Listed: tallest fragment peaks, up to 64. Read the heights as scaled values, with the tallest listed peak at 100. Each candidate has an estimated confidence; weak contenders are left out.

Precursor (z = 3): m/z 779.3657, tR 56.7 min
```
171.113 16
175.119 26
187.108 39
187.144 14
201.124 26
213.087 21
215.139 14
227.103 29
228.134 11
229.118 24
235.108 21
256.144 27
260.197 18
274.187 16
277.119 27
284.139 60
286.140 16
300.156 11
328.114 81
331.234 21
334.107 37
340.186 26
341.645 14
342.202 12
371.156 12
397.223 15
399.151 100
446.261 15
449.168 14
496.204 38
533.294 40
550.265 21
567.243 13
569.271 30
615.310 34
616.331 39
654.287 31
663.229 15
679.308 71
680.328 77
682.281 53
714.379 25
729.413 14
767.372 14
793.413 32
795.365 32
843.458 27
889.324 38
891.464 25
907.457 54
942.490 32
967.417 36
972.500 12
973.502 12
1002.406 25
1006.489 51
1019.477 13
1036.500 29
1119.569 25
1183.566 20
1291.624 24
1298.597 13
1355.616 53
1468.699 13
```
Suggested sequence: SVPDDAPWLGDFENIM[Oxidation]SDALK
Confidence: 0.99
Molecular formula: C103H154N24O36S; Error: +3.2 ppm; Intensity explained: 52%; Source protein: Uncharacterized protein (COPRO5265_1216, B5Y9S5); Location: 371-391; Taxon: Coprothermobacter proteolyticus; Precursor neutral mass: 2335.075 Da; Cleavage: one end was not made by the enzyme
Peak annotations:
```
171.113 16 ?
175.119 26 ?
187.108 39 b2
187.144 14 ?
201.124 26 ?
213.087 21 ?
215.139 14 ?
227.103 29 ?
228.134 11 ?
229.118 24 ?
235.108 21 ?
256.144 27 ?
260.197 18 y2
274.187 16 ?
277.119 27 ?
284.139 60 ?
286.140 16 int(LGD)
300.156 11 int(DAL)
328.114 81 int(PDD)
331.234 21 y3
334.107 37 ?
340.186 26 ?
341.645 14 ?
342.202 12 ?
371.156 12 ?
397.223 15 int(PWL)
399.151 100 int(PDDA)
446.261 15 y4
449.168 14 int(GDFE)
496.204 38 b5-H2O
533.294 40 y5
550.265 21 ?
567.243 13 b6-H2O
569.271 30 int(PWLGD)
615.310 34 ?
616.331 39 y6-CH4SO
654.287 31 ?
663.229 15 ?
679.308 71 ?
680.328 77 y6
682.281 53 int(PDDAPW)
714.379 25 ?
729.413 14 y7-CH4SO
767.372 14 ?
793.413 32 y7
795.365 32 ?
843.458 27 y8-CH4SO
889.324 38 ?
891.464 25 ?
907.457 54 y8
942.490 32 ?
967.417 36 ?
972.500 12 y9-CH4SO
973.502 12 y9-CH4SO isotope
1002.406 25 ?
1006.489 51 ?
1019.477 13 y9-NH3
1036.500 29 y9
1119.569 25 y10-CH4SO
1183.566 20 y10
1291.624 24 y12-CH4SO
1298.597 13 y11
1355.616 53 y12
1468.699 13 y13
```

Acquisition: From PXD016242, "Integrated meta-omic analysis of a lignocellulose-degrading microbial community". Sample conditions: organism: SEM1b microbial consortium (Ruminiclostridium thermocellum, Coprothermobacter proteolyticus, Methanothermobacter thermautotrophicus and others); material: cells from culture; medium: spruce cellulose medium; time: 38 h. Cleavage enzyme: trypsin. For these measurements the instrument was Q Exactive and fragmentation was done by HCD.